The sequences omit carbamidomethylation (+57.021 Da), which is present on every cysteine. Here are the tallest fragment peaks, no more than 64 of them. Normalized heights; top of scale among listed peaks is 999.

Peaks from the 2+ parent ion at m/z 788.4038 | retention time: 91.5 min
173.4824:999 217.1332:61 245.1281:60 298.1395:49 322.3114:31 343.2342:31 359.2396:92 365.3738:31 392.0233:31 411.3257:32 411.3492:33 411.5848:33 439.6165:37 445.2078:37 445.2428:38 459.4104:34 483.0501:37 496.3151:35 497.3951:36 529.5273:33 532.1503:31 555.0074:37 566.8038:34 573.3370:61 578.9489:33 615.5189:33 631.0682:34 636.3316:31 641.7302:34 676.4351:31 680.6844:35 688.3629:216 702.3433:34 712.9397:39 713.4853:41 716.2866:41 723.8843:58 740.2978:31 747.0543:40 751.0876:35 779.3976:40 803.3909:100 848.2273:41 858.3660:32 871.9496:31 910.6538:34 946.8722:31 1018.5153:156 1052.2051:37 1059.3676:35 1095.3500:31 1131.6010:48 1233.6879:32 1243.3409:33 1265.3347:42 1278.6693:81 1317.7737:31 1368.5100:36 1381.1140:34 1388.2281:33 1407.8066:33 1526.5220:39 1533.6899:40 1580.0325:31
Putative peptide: [Acetyl]-SAPFLSKDDVDALR
Estimated confidence: very strong
Chemical formula: C69H110N18O24
Share of listed intensity explained: 26%
Cleavages seen: 8 of 13
Order not shown by the fragments: A2-P3, S6-K7, V10-D11, A12-R14
Assignments:
ion	m/z
b3	298.1395
y3	359.2396
b4	445.2078
PFLS internal	445.2428
y5	573.3370
y6	688.3629
y13^2+	723.8843
precursor-H2O^2+	779.3976
y7	803.3909
y9	1018.5153
y10	1131.6010
y11	1278.6693

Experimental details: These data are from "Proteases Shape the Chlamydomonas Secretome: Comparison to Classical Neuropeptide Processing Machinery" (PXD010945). The material is from Chlamydomonas reinhardtii. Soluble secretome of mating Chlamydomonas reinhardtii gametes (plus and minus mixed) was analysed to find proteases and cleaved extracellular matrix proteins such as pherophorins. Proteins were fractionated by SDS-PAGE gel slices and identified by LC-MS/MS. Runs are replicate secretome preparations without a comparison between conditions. The proteins underwent trypsin digestion. MS/MS on Orbitrap Fusion, fragmentation by HCD.